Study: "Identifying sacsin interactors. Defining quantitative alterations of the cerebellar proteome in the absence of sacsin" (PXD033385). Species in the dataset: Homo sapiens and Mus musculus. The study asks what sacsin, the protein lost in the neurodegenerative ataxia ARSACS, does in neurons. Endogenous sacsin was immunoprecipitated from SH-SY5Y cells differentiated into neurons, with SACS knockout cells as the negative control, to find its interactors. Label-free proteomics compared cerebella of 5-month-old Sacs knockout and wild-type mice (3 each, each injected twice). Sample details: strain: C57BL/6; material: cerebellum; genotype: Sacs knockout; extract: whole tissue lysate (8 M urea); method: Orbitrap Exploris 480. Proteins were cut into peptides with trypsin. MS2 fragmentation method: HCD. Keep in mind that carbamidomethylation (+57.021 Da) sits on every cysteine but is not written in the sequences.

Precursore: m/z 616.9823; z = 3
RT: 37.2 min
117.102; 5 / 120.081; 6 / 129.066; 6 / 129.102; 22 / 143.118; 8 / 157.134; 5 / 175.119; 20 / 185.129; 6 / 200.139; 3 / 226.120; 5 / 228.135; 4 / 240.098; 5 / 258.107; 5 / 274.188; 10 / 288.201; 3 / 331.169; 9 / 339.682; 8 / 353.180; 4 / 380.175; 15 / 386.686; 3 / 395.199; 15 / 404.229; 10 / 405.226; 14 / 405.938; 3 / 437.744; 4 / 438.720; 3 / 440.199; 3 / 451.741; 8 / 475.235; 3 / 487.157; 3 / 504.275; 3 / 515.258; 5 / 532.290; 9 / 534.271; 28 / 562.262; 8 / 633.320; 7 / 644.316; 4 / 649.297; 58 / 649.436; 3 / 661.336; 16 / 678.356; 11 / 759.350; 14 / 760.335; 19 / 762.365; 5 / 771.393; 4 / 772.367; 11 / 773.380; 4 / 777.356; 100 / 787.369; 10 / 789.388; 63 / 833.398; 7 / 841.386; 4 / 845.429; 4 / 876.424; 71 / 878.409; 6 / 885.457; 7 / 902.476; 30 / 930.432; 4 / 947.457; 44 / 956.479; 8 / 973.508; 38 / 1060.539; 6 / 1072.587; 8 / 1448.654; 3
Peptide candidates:
- KFQQEQLAVQDEMVR (confident, 99%)
Modified residues: none
Calculated monoisotopic mass: 1847.9200 Da
Mass error: +2.7 ppm
Source protein: MICOS complex subunit Mic25 (Chchd6, Q91VN4)
Residues: 127-141
Species: Mus musculus
Precursor neutral mass: 1847.925 Da
Stretches of unproven order: K1-Q3
Labelled peaks:
| m/z | ion |
|---|---|
| 120.081 | Imm-F |
| 157.134 | internal LA-28 |
| 175.119 | y1 |
| 185.129 | internal LA |
| 200.139 | internal VQ-28 |
| 228.135 | internal VQ |
| 240.098 | internal QE-18 |
| 258.107 | internal QE |
| 274.188 | y2 |
| 331.169 | b5^2+ |
| 380.175 | y6-18^2+ |
| 386.686 | b6-17^2+ |
| 395.199 | b6^2+ |
| 404.229 | b3 |
| 405.226 | y3 |
| 438.720 | y7^2+ |
| 451.741 | b7^2+ |
| 515.258 | b4-17 |
| 532.290 | b4 |
| 534.271 | y4 |
| 649.297 | y5 |
| 661.336 | b5 |
| 759.350 | y6-18 |
| 760.335 | y6-17 |
| 772.367 | b6-17 |
| 777.356 | y6 |
| 789.388 | b6 |
| 876.424 | y7 |
| 885.457 | b7-17 |
| 902.476 | b7 |
| 930.432 | y8-17 |
| 947.457 | y8 |
| 956.479 | b8-17 |
| 973.508 | b8 |
| 1060.539 | y9 |
| 1072.587 | b9 |